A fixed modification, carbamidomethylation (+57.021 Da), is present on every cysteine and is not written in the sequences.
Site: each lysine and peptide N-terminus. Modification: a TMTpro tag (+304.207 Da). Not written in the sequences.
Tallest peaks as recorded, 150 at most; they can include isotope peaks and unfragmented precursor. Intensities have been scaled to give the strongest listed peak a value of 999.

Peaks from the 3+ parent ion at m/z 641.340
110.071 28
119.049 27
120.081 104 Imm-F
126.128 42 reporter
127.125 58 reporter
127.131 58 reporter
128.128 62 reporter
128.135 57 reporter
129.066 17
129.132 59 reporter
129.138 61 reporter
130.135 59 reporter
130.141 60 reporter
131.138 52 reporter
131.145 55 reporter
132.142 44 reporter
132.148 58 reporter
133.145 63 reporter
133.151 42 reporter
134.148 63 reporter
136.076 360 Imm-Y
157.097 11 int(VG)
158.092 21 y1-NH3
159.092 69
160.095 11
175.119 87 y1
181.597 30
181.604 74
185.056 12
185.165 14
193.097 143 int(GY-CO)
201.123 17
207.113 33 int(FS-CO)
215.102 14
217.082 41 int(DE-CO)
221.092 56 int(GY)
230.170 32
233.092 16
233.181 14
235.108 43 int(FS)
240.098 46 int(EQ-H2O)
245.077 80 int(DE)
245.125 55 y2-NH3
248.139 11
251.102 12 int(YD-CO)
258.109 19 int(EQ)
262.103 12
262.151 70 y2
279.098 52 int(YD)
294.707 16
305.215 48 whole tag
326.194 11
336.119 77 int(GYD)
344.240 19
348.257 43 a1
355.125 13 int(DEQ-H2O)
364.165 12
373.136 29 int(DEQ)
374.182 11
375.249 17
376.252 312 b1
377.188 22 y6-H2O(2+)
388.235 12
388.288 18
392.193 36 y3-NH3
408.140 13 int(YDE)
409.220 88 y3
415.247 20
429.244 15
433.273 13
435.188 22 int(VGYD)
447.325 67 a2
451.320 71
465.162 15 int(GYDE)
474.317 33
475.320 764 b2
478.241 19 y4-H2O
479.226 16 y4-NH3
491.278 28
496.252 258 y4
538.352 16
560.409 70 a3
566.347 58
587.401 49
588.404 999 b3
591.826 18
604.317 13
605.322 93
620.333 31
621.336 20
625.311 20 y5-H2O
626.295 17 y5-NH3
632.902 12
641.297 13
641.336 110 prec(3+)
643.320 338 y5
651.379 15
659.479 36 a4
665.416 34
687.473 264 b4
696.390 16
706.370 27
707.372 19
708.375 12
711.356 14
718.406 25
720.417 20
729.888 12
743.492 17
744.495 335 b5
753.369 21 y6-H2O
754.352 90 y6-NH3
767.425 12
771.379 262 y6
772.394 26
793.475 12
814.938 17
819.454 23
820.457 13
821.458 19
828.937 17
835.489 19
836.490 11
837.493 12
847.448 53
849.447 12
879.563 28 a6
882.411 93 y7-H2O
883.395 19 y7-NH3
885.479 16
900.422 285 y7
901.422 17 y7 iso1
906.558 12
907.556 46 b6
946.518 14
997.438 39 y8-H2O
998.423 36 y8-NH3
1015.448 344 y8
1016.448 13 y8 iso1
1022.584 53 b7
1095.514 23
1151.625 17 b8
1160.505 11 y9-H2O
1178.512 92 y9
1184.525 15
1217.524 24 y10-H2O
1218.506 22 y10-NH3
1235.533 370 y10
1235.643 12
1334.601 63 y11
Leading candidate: AVLVGYDEQFSFSR
Assignment confidence: 99%
Next best: none in contention
Mods: only the fixed ones; Chemical formula: C82[13C]7H133N19[15N]2O26; Bond coverage: 13 of 13; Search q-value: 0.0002; Taxon: Mus musculus; Precursor neutral mass: 1920.998 Da

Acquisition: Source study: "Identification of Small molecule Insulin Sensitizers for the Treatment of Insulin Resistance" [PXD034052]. Taxonomy: Mus musculus. Experimental condition: multiplex: pooled TMTpro-16plex channels of mixed experimental conditions. The digest was prepared with trypsin. Mass spectrometer: Orbitrap Eclipse. Fragmentation method: HCD.